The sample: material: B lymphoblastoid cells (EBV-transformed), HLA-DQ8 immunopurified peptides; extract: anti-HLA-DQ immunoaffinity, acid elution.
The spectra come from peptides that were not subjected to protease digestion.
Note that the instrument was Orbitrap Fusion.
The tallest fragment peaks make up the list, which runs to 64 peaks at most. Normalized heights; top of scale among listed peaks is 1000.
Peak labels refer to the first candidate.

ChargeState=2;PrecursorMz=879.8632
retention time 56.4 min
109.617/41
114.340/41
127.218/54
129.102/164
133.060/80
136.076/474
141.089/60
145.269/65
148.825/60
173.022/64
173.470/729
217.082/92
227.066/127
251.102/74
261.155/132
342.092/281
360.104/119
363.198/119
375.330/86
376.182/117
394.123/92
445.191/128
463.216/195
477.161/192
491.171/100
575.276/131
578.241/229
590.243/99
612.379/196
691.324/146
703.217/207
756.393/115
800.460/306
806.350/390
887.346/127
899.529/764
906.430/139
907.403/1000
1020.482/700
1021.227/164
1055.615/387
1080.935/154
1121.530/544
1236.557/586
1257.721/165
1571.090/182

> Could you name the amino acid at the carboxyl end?
Asparagine, symbol N.

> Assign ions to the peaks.
133.060  y1 +N
261.155  y2 +K
376.182  y3 +D
463.216  y4 +S
578.241  y5 +D
691.324  y6 +I
806.350  y7 +D
907.403  y8 +T
1020.482  y9 +L
1121.530  y10 +T
1236.557  y11 +D
360.104  b3 +EDD
227.066  b2-H2O
342.092  b3-H2O
217.082  a2
394.123  internal-DDY
445.191  internal-TDID
136.076  Imm-Y

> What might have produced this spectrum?
EDDYDTLTDIDSDKN (confidence 0.99)

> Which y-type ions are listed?
y1, y2, y3, y4, y5, y6, y7, y8, y9, y10 and y11.

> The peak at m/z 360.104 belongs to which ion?
The peak at m/z 360.104 is the ion b3, which here means the first 3 residues (EDD), charge 1+.

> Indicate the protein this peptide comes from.
SID1 transmembrane family member 2 (SIDT2, Q8NBJ9), residues 407 to 421.